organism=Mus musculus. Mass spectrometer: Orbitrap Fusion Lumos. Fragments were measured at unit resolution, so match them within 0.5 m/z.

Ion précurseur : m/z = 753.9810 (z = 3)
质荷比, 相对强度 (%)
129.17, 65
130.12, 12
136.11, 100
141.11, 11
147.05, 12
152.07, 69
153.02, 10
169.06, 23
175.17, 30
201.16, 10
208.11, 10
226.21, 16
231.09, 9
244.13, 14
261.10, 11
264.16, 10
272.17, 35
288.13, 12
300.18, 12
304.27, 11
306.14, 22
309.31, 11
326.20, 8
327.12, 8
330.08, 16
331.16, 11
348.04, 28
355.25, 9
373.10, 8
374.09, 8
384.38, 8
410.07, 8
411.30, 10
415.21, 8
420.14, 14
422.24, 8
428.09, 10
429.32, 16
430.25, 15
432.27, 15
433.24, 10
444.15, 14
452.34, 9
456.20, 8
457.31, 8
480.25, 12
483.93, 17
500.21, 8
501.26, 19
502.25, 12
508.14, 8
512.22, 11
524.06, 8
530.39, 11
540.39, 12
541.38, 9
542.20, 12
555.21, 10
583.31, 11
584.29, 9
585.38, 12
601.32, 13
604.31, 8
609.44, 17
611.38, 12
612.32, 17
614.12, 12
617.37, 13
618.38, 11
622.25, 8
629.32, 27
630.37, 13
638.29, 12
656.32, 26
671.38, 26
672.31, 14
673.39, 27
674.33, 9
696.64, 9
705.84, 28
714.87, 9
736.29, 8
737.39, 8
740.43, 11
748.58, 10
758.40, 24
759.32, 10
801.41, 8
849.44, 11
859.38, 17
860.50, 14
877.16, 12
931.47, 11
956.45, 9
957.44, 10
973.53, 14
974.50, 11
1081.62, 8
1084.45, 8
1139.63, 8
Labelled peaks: 175.17 = y1; 629.32 = y5-H3PO4; 758.40 = y6-H3PO4 or b14-H2O 2+; 501.26 = y4-H3PO4; 859.38 = y7-H3PO4; 432.27 = y3; 973.53 = y8-H3PO4; 630.37 = y5-H3PO4 isotope; 974.50 = y8-H3PO4 isotope; 931.47 = b9; 304.27 = y2; 428.09 = b4; 957.44 = y7; 736.29 = y12 2+; 457.31 = b9-H2O 2+; 415.21 = y3-NH3
Possible sequences:
* MKPAMETAAEENTEQS(+79.97)QER, probability 0.85
* MKPAMETAAEENT(+79.97)EQSQER, probability 0.10
Too few site-determining ions to place the modification firmly.
Theoretical neutral mass: 2258.9185 Da
Explained intensity: 16%
Bonds covered: 7 of 18
From protein: Neuronal membrane glycoprotein M6-b (Gpm6b, P35803)
Protein positions: 1-19
Observed mass: 2258.921 Da